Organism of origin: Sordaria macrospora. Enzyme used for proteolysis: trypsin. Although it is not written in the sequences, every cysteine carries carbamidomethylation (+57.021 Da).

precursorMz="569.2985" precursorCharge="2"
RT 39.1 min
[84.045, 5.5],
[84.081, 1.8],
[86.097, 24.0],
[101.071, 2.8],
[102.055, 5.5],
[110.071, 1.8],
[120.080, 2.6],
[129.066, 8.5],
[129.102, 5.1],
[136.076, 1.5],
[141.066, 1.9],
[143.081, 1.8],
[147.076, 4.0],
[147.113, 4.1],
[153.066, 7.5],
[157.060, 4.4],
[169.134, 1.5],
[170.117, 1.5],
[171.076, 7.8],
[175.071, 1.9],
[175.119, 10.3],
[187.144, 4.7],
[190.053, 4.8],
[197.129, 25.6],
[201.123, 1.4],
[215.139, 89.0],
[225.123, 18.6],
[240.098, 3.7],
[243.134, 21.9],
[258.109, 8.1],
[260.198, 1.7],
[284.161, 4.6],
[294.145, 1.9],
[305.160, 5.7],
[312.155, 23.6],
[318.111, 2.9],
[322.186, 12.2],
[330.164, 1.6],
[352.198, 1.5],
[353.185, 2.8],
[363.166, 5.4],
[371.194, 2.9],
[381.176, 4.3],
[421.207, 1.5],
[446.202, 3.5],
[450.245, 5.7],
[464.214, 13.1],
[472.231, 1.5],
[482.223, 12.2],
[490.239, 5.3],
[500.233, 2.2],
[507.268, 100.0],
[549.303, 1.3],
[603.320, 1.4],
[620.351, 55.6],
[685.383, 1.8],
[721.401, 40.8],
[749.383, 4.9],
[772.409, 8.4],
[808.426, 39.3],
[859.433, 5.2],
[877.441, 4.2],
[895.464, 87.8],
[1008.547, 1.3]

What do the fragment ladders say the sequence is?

Charge 2+ and m/z 569.2985 put the neutral mass of the precursor at 1136.582 Da.

Stepping through the y ions from the C-terminus, beginning from water plus a proton (19.018):
y1 175.119: +156.101 = R
y2 322.186: +147.067 = F
y3 450.245: +128.059 = Q
y4 507.268: +57.023 = G
y5 620.351: +113.083 = L/I
y6 721.401: +101.050 = T
y7 808.426: +87.025 = S
y8 895.464: +87.038 = S
y9 1008.547: +113.083 = L/I
Last y ion to MH+: 129.04 = E

b ions: N-terminus first, starting mass one proton (1.007):
b2 243.134: +242.127 = possibly E + L/I, or K + N
b3 330.164: +87.030 = S

The matching peptide is ELSSTIGQFR; 1136.583 Da is its calculated mass. Caveat: nothing in these steps tells L from I.

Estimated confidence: 99%
Ion assignments:
immonium E-H2O 84.045
immonium L/I 86.097
immonium Q 101.071
a1 102.055
immonium F 120.080
SS-CO internal 147.076
SS-H2O internal 157.060
SS internal 175.071
y1 175.119
LS internal 201.123
a2 215.139
b2-H2O 225.123
b2 243.134
y2-NH3 305.160
b3-H2O 312.155
y2 322.186
b3 330.164
y6-H2O++ 352.198
y3 450.245
y4-NH3 490.239
b5-H2O 500.233
y4 507.268
y5-NH3 603.320
y5 620.351
y6 721.401
y7 808.426
y8 895.464
y9 1008.547